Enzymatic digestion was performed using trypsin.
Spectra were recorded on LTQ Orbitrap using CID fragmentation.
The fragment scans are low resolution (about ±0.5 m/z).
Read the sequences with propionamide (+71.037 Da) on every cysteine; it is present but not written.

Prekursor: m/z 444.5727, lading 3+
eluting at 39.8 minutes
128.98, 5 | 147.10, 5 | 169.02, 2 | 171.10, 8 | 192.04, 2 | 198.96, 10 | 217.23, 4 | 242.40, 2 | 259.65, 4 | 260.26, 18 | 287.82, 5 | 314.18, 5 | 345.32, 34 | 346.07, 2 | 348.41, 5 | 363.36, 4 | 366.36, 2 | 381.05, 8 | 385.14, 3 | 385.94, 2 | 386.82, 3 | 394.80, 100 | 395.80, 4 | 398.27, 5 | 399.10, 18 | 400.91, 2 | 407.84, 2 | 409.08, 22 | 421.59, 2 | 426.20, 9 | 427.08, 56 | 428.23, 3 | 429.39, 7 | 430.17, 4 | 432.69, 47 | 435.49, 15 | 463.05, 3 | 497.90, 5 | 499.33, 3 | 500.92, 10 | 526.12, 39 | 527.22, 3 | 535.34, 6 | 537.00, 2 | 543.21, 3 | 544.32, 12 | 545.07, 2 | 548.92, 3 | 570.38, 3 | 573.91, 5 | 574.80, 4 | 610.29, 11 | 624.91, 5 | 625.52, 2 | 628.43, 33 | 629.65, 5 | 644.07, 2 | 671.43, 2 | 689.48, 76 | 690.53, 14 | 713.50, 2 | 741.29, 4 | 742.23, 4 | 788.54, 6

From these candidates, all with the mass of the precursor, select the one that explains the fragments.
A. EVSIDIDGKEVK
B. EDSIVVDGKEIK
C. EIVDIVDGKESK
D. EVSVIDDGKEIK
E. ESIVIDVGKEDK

B = EDSIVVDGKEIK. A count of matched b and y ions gives 5 for A, 12 for B, 4 for C, 8 for D and 6 for E.

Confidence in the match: 99%
Identified fragments: y1 +K = 147.10, y2 +I = 260.26, y6 = 689.48, y6++ = 345.32, y7 +V = 788.54, y7++ = 394.80, y9++ +IV = 500.92, b5 = 544.32, y6-H2O = 671.43, y8-H2O++ = 435.49, b3-H2O = 314.18, a2 = 217.23, y6 M+1 = 690.53